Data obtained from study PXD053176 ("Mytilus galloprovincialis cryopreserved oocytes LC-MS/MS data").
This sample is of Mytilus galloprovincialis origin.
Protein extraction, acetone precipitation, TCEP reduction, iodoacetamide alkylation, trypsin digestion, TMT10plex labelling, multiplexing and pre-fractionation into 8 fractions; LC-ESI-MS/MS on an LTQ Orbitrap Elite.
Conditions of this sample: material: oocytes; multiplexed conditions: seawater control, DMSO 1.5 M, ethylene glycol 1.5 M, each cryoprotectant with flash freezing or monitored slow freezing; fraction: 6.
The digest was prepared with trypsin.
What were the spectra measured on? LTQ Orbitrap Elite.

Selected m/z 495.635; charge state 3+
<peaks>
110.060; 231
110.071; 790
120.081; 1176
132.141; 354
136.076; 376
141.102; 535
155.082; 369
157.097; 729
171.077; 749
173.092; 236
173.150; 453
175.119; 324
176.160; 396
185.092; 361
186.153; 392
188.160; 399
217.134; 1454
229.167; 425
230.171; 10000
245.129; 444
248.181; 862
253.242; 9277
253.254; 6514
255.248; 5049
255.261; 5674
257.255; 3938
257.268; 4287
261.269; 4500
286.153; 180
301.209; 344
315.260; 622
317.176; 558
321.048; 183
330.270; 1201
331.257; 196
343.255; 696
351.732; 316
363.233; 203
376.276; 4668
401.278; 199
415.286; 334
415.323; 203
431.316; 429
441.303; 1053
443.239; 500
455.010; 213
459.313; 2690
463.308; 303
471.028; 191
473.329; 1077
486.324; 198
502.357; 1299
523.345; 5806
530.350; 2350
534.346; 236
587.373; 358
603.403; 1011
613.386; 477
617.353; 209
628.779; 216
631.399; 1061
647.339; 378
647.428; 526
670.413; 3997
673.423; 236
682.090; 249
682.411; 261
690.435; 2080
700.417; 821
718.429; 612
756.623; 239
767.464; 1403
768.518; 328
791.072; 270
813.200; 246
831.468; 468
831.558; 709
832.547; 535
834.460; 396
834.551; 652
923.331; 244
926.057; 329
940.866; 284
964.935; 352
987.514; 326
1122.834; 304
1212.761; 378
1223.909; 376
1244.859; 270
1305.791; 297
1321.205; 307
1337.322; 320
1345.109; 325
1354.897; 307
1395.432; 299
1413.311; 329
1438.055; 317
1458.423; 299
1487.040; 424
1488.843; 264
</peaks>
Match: K[+229.1629]TATSPFFK[+229.1629]
Confidence: highly likely
Mods: a TMT 6/10/11-plex tag on K1 and a TMT 6/10/11-plex tag on K9
Chemical formula: C65[13C]8H115N13[15N]2O17
Monoisotopic mass: 1483.8804 Da
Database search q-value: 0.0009
Neutral mass: 1483.883 Da
Fragment ions: 230.171 is whole tag; 523.345 is y2; 376.276 is y1; 670.413 is y3; 459.313 is b2; 530.350 is b3; 690.435 is a5; 767.464 is y4; 502.357 is a3; 330.270 is a1; 120.081 is Imm-F; 631.399 is b4; 441.303 is b2-H2O; 603.403 is a4; 700.417 is b5-H2O; 718.429 is b5; 613.386 is b4-H2O; 431.316 is a2